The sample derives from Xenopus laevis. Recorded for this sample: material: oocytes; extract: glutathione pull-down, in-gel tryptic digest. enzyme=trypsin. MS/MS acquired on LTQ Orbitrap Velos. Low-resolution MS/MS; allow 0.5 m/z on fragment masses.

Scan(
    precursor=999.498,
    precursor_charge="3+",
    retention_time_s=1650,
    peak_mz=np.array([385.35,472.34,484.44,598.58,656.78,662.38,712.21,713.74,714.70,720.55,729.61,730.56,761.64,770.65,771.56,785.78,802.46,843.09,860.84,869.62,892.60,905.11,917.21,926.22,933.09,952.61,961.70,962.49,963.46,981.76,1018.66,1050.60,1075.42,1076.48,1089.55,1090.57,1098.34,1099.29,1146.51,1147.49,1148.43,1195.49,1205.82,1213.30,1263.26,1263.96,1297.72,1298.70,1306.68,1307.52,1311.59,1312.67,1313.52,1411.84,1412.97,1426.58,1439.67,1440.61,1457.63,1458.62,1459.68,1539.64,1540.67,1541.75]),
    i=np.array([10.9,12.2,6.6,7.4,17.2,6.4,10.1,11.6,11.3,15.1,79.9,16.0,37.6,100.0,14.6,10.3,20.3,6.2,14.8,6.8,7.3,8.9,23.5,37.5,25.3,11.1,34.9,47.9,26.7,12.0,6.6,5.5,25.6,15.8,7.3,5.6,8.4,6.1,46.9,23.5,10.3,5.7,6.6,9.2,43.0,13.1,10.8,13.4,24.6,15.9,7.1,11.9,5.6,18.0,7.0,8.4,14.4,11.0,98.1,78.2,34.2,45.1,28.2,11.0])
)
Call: ADHQPITEASYVNIPTIALC[Carbamidomethyl]NTDSPLR
Confidence: 30%
Other possibilities: ADHQPLTEASYVNIPTIALC[Carbamidomethyl]NTDSPLR [30%]; ADHQPLTEASYVNLPTIALC[Carbamidomethyl]NTDSPLR [30%]
Mass alone cannot separate the I and L versions.
Ions assigned for the first candidate: 385.35 y(3); 472.34 y(4); 656.78 b(12) 2+; 662.38 b(6); 713.74 b(13) 2+; 720.55 y(13)-H2O 2+; 729.61 y(13) 2+; 770.65 b(14) 2+; 785.78 y(14) 2+; 802.46 y(7); 843.09 y(15) 2+; 860.84 b(16)-NH3 2+ or b(16)-H2O 2+; 869.62 b(16) 2+; 917.21 b(17)-H2O 2+; 926.22 b(17) 2+; 952.61 b(18)-H2O 2+; 961.70 b(18) 2+; 962.49 y(8); 1050.60 b(10); 1075.42 y(9); 1076.48 y(9) isotope; 1098.34 b(20) 2+; 1146.51 y(10); 1147.49 y(10) isotope; 1195.49 b(11)-H2O; 1205.82 b(22) 2+; 1263.26 b(23) 2+; 1297.72 b(24)-H2O 2+; 1306.68 b(24) 2+; 1312.67 b(12); 1313.52 b(12) isotope; 1411.84 b(26) 2+; 1426.58 b(13); 1439.67 y(13)-H2O; 1440.61 y(13)-H2O isotope; 1457.63 y(13); 1458.62 y(13) isotope; 1539.64 b(14); 1540.67 b(14) isotope